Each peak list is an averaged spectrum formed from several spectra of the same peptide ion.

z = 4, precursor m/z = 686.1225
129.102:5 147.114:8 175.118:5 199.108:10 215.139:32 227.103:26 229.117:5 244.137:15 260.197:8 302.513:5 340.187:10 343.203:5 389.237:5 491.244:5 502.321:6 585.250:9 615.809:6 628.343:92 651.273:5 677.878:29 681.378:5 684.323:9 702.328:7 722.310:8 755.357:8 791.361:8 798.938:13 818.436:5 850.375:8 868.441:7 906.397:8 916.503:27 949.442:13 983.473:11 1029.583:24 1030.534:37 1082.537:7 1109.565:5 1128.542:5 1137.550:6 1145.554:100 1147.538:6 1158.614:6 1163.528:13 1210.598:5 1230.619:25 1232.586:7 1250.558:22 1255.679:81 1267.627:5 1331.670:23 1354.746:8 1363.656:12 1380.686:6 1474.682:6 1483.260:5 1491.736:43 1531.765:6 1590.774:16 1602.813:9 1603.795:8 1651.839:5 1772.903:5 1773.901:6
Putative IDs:
* PEM[Oxidation]LIELFRIEVPEIGEEVIEIK (prob. 99%)
Formula: C125H205N27O39S
Intensity explained: 37%
Backbone bonds with an ion: 10 of 22
Source protein: Transcription termination/antitermination protein NusA (nusA, P0AFF6)
Position in protein: 202-224
Annotated peaks:
129.102 5 y1-H2O
147.114 8 y1
175.118 5 unassigned
199.108 10 a2
215.139 32 unassigned
227.103 26 b2
229.117 5 unassigned
244.137 15 unassigned
260.197 8 y2
302.513 5 unassigned
340.187 10 internal PEI
343.203 5 unassigned
389.237 5 y3
491.244 5 unassigned
502.321 6 y4
585.250 9 unassigned
615.809 6 unassigned
628.343 92 y11(2+)
651.273 5 unassigned
677.878 29 y12(2+)
681.378 5 unassigned
684.323 9 unassigned
702.328 7 unassigned
722.310 8 unassigned
755.357 8 unassigned
791.361 8 unassigned
798.938 13 y14(2+)
818.436 5 unassigned
850.375 8 unassigned
868.441 7 unassigned
906.397 8 unassigned
916.503 27 y8
949.442 13 unassigned
983.473 11 unassigned
1029.583 24 y9
1030.534 37 unassigned
1082.537 7 unassigned
1109.565 5 unassigned
1128.542 5 unassigned
1137.550 6 unassigned
1145.554 100 unassigned
1147.538 6 unassigned
1158.614 6 unassigned
1163.528 13 unassigned
1210.598 5 unassigned
1230.619 25 unassigned
1232.586 7 unassigned
1250.558 22 unassigned
1255.679 81 y11
1267.627 5 unassigned
1331.670 23 unassigned
1354.746 8 y12
1363.656 12 unassigned
1380.686 6 unassigned
1474.682 6 unassigned
1483.260 5 unassigned
1491.736 43 unassigned
1531.765 6 unassigned
1590.774 16 unassigned
1602.813 9 unassigned
1603.795 8 unassigned
1651.839 5 unassigned
1772.903 5 unassigned
1773.901 6 unassigned

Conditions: Taxonomy: Escherichia coli. Which fragmentation method? HCD.